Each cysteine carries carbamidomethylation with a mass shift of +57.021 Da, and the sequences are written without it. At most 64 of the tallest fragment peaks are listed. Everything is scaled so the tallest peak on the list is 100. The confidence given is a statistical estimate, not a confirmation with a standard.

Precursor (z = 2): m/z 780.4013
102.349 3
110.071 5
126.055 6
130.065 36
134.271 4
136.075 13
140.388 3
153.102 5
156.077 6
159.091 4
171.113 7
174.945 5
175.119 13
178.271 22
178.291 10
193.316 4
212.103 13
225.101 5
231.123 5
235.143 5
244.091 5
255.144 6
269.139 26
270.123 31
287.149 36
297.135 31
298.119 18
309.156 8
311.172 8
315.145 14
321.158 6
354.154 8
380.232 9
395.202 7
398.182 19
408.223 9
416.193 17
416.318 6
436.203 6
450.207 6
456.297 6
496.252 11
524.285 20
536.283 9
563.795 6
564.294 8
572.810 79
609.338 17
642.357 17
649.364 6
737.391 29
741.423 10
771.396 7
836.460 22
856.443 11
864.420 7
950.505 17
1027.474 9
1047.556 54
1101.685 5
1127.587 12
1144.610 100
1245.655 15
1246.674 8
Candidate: QWTPPNVQLTGYR
Estimated probability: 0.99
Lower-ranked matches: none close
Theoretical neutral mass: 1558.7892 Da | Mass error: -0.8 ppm | Intensity explained: 67% | Bond coverage: 10 of 12 | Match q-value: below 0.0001 | Protein match: Fibronectin (FN1, P02751) | Species: Homo sapiens | Neutral mass: 1558.788 Da | Residues whose order the peaks leave open: Q1-W2, G11-Y12
Ions assigned: immonium Y at 136.075 | immonium W at 159.091 | y1 at 175.119 | int PN at 212.103 | a2 at 287.149 | b2-H2O at 297.135 | b2-NH3 at 298.119 | int PPN at 309.156 | int PNV at 311.172 | b2 at 315.145 | y2-NH3 at 321.158 | y3 at 395.202 | b3-H2O at 398.182 | int PPNV at 408.223 | b3 at 416.193 | y4 at 496.252 | y9²⁺ at 524.285 | int PPNVQ at 536.283 | y10-NH3²⁺ at 564.294 | y10²⁺ at 572.810 | y5 at 609.338 | int PPNVQL at 649.364 | y6 at 737.391 | precursor-H2O²⁺ at 771.396 | y7 at 836.460 | y8 at 950.505 | y9 at 1047.556 | y10-NH3 at 1127.587 | y10 at 1144.610 | y11 at 1245.655

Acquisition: In terms of species, the sample is from Homo sapiens. Sample conditions: material: conditioned medium; strain: leader subpopulation. Enzyme used for proteolysis: trypsin. Tandem mass spectra were obtained on Thermo Orbitrap Fusion Lumos Tribrid by means of HCD fragmentation.